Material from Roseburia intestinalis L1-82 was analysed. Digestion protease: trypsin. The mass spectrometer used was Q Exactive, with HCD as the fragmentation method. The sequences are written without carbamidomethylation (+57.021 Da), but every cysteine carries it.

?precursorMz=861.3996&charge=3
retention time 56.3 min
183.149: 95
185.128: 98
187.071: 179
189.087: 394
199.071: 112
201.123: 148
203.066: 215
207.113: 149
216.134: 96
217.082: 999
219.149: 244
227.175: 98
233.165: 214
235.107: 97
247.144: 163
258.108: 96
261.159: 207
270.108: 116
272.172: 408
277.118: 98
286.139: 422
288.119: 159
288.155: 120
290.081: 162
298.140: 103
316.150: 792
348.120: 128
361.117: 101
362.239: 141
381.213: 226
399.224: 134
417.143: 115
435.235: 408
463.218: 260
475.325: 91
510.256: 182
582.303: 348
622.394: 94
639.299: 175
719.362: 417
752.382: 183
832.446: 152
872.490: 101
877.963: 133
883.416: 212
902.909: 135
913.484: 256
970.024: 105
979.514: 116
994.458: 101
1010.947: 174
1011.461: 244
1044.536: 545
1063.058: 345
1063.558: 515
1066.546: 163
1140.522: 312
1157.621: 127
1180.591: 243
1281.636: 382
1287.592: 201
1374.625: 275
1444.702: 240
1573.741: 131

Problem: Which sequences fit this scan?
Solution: SDIFVSEACEYTNSFLHFYPR
Certainty: 99%
Could also be: n/a

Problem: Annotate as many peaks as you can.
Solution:
ion	m/z
b2	203.066
int(SEA-H2O)	270.108
y2	272.172
int(SEA)	288.119
a3	288.155
b3-H2O	298.140
b3	316.150
int(EAC)	361.117
y3	435.235
b4	463.218
y4	582.303
y5	719.362
y6	832.446
y14^2	902.909
y7	979.514
y16^2	1010.947
y8	1066.546
y9	1180.591
y10	1281.636
y11	1444.702
y12	1573.741
Likely interfering peptide: SEMSFEQMLEESFK [z=2] - b2 217.082, b3 348.120, y3 381.213, y4 510.256, y5 639.299, y6 752.382, y7 883.416, y9 1140.522, y10 1287.592, y11 1374.625